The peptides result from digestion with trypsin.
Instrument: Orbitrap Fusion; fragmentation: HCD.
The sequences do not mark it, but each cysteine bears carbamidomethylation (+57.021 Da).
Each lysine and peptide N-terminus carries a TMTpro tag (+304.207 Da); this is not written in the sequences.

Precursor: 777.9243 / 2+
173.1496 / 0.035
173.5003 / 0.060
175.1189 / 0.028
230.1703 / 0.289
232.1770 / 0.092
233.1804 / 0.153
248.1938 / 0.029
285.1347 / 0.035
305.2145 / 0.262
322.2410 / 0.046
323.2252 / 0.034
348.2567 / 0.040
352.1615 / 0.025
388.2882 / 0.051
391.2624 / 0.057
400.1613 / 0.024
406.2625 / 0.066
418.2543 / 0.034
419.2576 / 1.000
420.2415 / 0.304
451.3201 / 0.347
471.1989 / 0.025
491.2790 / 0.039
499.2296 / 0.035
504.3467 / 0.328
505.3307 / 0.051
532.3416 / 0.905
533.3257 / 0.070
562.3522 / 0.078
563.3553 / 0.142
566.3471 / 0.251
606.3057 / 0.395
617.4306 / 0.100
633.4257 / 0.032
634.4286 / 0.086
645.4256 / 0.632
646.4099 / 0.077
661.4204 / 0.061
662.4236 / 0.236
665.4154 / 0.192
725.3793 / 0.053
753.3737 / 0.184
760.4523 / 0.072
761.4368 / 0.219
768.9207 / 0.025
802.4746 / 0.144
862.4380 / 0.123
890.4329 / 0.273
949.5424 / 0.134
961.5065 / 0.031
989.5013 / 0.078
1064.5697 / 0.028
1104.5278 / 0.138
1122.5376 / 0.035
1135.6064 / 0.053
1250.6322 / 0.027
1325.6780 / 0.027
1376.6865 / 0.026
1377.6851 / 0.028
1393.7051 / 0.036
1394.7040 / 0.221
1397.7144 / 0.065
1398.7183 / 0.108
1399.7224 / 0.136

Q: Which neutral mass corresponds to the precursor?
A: With 1.00728 as the proton mass, (m/z − 1.00728) × 2 = 1553.834 Da.

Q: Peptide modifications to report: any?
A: No, none.

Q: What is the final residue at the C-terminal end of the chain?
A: K (lysine).

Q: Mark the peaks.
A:
ion	m/z
tag ion	305.2145
HVD internal	352.1615
DFH internal	400.1613
b1	420.2415
y1	451.3201
ADFH internal	471.1989
b2	491.2790
DFHV internal	499.2296
y2	566.3471
b3	606.3057
y3	665.4154
a4	725.3793
b4	753.3737
parent-H2O^2+	768.9207
y4	802.4746
a5	862.4380
b5	890.4329
y5	949.5424
a6	961.5065
b6	989.5013
y6	1064.5697
b7	1104.5278
y7	1135.6064

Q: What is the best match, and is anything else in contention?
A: DADFHVDK (confidence 99%)

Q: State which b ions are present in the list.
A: b1, b2, b3, b4, b5, b6 and b7.

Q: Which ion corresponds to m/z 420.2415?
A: The ion at m/z 420.2415 is b1, corresponding to the first residue (D), charge 1+.